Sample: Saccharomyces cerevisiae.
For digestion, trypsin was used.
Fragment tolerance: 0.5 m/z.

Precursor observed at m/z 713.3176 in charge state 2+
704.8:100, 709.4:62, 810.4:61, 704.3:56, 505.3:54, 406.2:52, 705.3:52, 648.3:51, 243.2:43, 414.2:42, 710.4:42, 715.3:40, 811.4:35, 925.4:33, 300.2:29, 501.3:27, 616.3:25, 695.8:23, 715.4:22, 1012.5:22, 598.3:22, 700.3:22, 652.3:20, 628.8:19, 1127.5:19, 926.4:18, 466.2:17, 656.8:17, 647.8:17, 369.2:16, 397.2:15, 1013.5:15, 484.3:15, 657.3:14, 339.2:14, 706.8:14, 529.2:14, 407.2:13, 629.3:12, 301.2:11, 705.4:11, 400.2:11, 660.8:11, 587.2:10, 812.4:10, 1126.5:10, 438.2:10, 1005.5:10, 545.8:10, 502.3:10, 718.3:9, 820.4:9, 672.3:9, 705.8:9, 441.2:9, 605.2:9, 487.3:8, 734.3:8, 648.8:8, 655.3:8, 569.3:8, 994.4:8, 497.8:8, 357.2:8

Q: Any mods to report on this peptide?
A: No, none.

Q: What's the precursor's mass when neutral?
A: 1424.621 Da, the result of (m/z minus 1.00728) times 2.

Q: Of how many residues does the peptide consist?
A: The peptide has 13 residues.

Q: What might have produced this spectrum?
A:
  LGENSDTGFVYHS | 99%

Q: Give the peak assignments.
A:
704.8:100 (unknown), 709.4:62 (y6), 810.4:61 (y7), 704.3:56 (precursor-H2O^2+), 505.3:54 (y4), 406.2:52 (y3), 705.3:52 (unknown), 648.3:51 (unknown), 243.2:43 (y2), 414.2:42 (b4), 710.4:42 (unknown), 715.3:40 (unknown), 811.4:35 (y7 13C), 925.4:33 (y8), 300.2:29 (b3), 501.3:27 (b5), 616.3:25 (b6), 695.8:23 (unknown), 715.4:22 (unknown), 1012.5:22 (y9), 598.3:22 (b6-H2O), 700.3:22 (b7-NH3), 652.3:20 (y5), 628.8:19 (unknown), 1127.5:19 (unknown), 926.4:18 (y8 13C), 466.2:17 (unknown), 656.8:17 (y12^2+), 647.8:17 (unknown), 369.2:16 (unknown), 397.2:15 (b4-NH3), 1013.5:15 (y9 13C), 484.3:15 (b5-NH3), 657.3:14 (unknown), 339.2:14 (unknown), 706.8:14 (unknown), 529.2:14 (unknown), 407.2:13 (y3 13C), 629.3:12 (unknown), 301.2:11 (unknown), 705.4:11 (unknown), 400.2:11 (unknown), 660.8:11 (unknown), 587.2:10 (unknown), 812.4:10 (unknown), 1126.5:10 (y10), 438.2:10 (unknown), 1005.5:10 (unknown), 545.8:10 (unknown), 502.3:10 (b5 13C), 718.3:9 (unknown), 820.4:9 (unknown), 672.3:9 (unknown), 705.8:9 (unknown), 441.2:9 (unknown), 605.2:9 (unknown), 487.3:8 (y4-H2O), 734.3:8 (unknown), 648.8:8 (unknown), 655.3:8 (unknown), 569.3:8 (unknown), 994.4:8 (y9-H2O), 497.8:8 (y9-H2O^2+), 357.2:8 (unknown)

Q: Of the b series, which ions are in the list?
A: b3, b4, b5 and b6.

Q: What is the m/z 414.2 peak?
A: m/z: 414.2 | Ion: b4 | Description: the first 4 residues (LGEN), charge 1+

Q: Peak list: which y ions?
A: y2, y3, y4, y5, y6, y7, y8, y9, y10 and y12.